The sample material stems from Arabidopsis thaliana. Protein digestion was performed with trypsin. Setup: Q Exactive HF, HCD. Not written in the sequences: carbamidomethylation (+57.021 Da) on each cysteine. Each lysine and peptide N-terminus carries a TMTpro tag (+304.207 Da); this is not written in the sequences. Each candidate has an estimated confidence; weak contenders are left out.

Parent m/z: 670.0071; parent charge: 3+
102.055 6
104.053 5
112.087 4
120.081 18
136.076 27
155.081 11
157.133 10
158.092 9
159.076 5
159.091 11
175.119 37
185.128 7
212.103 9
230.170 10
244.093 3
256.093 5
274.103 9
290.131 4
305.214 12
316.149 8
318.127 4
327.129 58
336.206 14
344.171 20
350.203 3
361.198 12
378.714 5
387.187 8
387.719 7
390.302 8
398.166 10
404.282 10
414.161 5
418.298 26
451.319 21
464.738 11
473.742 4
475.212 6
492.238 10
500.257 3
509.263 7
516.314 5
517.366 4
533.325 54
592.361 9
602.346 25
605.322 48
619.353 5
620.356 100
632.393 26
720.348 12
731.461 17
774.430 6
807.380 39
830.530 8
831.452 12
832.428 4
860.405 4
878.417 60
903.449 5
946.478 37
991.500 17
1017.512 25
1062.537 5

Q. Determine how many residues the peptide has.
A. Peptide length = 16 residues.

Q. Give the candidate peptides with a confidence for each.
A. IDSPGGDALASDLMWR
Reliability: secure
Next best: none

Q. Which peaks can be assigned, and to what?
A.
104.05  immonium M
112.09  immonium R-NH3
155.08  PG internal
157.13  AL-CO internal
158.09  y1-NH3+
159.08  AS internal
159.09  immonium W
175.12  y1+
185.13  AL internal
212.10  PGG internal
244.09  GDA internal
256.09  ASD-H2O internal
274.10  ASD internal
290.13  MW-CO internal
305.21  intact tag
316.15  SDL internal
318.13  MW internal
327.13  PGGD internal
344.17  y2-NH3+
361.20  y2+
387.19  LASD internal
390.30  a1+
398.17  PGGDA internal
418.30  b1+
475.21  y3-NH3+
492.24  y3+
533.33  b2+
592.36  a3+
602.35  b3-H2O+
605.32  y4+
620.36  b3+
720.35  y5+
774.43  b5+
807.38  y6+
831.45  b6+
860.41  y7-H2O+
878.42  y7+
946.48  b7+
991.50  y8+
1017.51  b8+
1062.54  y9+
Likely also present: VLDVVYNASNNELVR, 3+, precursor 670.37. Ions: y4+ 516.31, b2+ 517.37, b3+ 632.39, b4+ 731.46, b5+ 830.53